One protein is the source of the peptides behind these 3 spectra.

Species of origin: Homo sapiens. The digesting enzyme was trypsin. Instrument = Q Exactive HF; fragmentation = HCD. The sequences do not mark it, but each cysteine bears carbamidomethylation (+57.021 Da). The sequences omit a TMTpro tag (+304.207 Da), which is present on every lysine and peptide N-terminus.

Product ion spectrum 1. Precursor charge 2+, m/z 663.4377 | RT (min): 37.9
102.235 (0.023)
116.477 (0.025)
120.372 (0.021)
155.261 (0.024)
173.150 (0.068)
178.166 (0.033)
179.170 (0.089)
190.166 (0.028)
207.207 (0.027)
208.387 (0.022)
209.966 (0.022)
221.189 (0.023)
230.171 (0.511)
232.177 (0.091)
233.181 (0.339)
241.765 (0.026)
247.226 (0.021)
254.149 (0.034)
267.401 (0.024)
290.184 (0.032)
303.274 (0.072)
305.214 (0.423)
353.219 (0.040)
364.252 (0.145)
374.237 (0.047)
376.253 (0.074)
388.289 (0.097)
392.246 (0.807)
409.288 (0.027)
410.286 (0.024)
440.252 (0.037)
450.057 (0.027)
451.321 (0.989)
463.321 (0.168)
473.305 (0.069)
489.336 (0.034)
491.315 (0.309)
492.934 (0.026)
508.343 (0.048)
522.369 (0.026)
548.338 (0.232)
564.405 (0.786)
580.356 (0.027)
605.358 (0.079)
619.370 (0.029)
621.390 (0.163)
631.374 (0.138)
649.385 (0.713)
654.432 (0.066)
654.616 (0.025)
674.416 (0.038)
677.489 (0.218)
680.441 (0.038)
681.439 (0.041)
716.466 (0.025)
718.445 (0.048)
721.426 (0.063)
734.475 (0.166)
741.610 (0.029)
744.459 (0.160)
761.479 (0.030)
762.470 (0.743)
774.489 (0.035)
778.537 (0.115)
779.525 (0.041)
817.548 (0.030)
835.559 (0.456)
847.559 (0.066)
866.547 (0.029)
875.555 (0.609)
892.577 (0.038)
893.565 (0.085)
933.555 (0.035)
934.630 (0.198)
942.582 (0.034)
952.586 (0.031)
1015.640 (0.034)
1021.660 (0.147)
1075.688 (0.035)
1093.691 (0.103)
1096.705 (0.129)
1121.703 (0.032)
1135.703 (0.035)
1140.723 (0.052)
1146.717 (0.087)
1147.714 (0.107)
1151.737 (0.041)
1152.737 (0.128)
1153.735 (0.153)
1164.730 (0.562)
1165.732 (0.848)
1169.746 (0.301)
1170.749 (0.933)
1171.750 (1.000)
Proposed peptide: SVGTILK
Confidence: 99%
Also possible: n/a
Ion assignments:
y1: 451.321
b1: 392.246
y2: 564.405
b5: 762.470
b4: 649.385
b6: 875.555
y5: 835.559
whole tag: 305.214
b2: 491.315
b3: 548.338
y3: 677.489
y6: 934.630
a2: 463.321
a5: 734.475
a4: 621.390
b5-H2O: 744.459
a1: 364.252
b4-H2O: 631.374
y4: 778.537
b2-H2O: 473.305
precursor-H2O++: 654.432
a6: 847.559
y5-H2O: 817.548

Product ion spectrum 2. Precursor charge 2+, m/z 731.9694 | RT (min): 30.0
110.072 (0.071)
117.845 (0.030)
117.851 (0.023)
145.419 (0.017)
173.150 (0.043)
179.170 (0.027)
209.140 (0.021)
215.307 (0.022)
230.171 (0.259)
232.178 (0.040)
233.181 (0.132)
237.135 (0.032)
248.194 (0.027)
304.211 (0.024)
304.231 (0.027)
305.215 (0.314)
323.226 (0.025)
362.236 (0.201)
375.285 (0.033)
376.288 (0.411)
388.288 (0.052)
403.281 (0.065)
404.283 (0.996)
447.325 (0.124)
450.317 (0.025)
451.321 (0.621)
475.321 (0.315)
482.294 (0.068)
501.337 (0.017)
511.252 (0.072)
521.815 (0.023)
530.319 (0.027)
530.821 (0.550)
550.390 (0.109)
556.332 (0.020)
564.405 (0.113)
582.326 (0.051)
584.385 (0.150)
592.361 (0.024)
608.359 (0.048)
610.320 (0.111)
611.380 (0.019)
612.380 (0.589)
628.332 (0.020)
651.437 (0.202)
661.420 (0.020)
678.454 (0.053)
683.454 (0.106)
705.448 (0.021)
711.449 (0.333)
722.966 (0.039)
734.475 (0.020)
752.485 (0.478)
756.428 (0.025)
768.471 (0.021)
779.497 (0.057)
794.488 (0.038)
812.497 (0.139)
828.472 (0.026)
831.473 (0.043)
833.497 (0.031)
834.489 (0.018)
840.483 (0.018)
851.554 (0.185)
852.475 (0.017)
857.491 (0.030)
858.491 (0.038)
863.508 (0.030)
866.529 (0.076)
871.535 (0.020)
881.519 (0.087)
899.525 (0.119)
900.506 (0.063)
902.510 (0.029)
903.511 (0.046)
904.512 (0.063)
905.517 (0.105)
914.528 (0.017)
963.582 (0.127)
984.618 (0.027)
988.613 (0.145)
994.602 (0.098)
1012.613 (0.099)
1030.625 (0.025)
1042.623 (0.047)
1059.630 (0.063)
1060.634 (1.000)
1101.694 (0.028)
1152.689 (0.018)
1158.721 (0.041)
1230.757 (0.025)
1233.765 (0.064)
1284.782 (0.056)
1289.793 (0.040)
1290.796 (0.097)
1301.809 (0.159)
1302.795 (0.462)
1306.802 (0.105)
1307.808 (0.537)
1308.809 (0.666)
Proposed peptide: GLHVTSIK
Confidence: 99%
Also possible: n/a
Ion assignments:
y1: 451.321
b3: 612.380
y4: 752.485
b4: 711.449
b2: 475.321
whole tag: 305.215
y3: 651.437
b1: 362.236
y5: 851.554
a3: 584.385
y6: 988.613
b5: 812.497
a2: 447.325
b6: 899.525
y2: 564.405
a4: 683.454
b7: 1012.613
b7-H2O: 994.602
b6-H2O: 881.519
imm. H: 110.072
precursor-H2O++: 722.966
b5-H2O: 794.488
y7: 1101.694
a7: 984.618
y4-H2O: 734.475
a6: 871.535

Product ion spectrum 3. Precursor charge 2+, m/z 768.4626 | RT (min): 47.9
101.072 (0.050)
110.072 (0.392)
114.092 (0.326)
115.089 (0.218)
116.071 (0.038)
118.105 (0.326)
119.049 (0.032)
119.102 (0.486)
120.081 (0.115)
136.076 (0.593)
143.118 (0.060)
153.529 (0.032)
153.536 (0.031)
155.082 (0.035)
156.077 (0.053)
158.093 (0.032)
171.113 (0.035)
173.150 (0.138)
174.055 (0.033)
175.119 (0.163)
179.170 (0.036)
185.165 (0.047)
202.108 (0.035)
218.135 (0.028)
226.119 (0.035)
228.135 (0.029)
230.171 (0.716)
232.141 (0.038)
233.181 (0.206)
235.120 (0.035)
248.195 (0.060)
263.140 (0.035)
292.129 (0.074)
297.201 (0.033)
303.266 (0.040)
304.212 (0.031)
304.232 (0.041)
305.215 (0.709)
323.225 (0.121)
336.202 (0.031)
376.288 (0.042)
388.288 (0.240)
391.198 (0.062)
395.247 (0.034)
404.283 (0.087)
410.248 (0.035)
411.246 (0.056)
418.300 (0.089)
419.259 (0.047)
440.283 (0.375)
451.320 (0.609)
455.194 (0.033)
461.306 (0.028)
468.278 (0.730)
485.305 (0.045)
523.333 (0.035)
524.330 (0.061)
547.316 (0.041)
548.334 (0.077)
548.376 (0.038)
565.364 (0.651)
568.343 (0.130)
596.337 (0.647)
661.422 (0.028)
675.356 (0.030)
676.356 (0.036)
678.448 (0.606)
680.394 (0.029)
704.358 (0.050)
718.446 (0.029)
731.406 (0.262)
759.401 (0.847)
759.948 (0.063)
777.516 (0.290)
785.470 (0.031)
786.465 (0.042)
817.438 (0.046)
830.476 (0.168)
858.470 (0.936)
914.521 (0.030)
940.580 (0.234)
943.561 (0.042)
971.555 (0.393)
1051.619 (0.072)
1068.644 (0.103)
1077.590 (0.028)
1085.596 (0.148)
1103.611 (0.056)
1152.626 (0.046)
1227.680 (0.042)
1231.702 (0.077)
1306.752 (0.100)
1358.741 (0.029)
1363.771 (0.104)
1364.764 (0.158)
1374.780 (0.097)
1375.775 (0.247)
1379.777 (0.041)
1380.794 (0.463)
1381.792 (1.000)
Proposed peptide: YQYVINK
Confidence: 99%
Also possible: n/a
Ion assignments:
b4: 858.470
b3: 759.401
b1: 468.278
whole tag: 305.215
y2: 565.364
b2: 596.337
y1: 451.320
y3: 678.448
imm. Y: 136.076
b5: 971.555
a1: 440.283
y4: 777.516
a3: 731.406
y5: 940.580
a4: 830.476
b6: 1085.596
a2: 568.343
y6: 1068.644
y2-NH3: 548.334
int(QY): 292.129
y6-NH3: 1051.619
precursor-NH3++: 759.948
int(QYV): 391.198
imm. Q: 101.072
a5: 943.561
int(YV): 263.140
int(IN): 228.135
y3-NH3: 661.422

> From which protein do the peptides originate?
CTP synthase 1 (CTPS1, P17812).

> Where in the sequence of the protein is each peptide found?
SVGTILK (22-28), GLHVTSIK (31-38), YQYVINK (94-100).

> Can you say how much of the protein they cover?
22 of its 591 residues (4%).